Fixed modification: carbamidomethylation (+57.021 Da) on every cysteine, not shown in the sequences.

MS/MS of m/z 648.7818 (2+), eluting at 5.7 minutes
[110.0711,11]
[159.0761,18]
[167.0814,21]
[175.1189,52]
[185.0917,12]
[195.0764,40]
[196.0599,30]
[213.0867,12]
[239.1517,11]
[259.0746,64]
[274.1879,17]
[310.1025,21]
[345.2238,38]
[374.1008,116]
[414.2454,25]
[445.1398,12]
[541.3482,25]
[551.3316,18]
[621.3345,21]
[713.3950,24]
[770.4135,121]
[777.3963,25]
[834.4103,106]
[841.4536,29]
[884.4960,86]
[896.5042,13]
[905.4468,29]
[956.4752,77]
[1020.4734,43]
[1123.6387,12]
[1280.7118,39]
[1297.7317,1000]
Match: EM[Oxidation]DAGGDM[Oxidation]IAVR - very high, 99%
PTMs: oxidation on M2 and oxidation on M8
Calculated mass: 1295.5486 Da
Precursor mass error: +0.4 ppm
Bond coverage: 7 of 11
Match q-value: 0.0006
Order not fixed by the main ion series: E1-M2, G6-I9
Peaks accounted for: 770.4135 is y8-CH4SO | 374.1008 is b3-H2O | 834.4103 is y8 | 956.4752 is y10-CH4SO | 259.0746 is b2-H2O | 175.1189 is y1 | 1020.4734 is y10 | 345.2238 is y3 | 905.4468 is y9 | 841.4536 is y9-CH4SO | 777.3963 is y7 | 541.3482 is y5-CH4SO | 713.3950 is y7-CH4SO | 274.1879 is y2 | 213.0867 is b2-CH4SO | 445.1398 is b4-H2O

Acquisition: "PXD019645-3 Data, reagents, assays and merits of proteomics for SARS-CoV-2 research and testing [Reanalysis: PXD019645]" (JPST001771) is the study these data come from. The enzyme used for digestion was trypsin. Instrument | Orbitrap Fusion Lumos.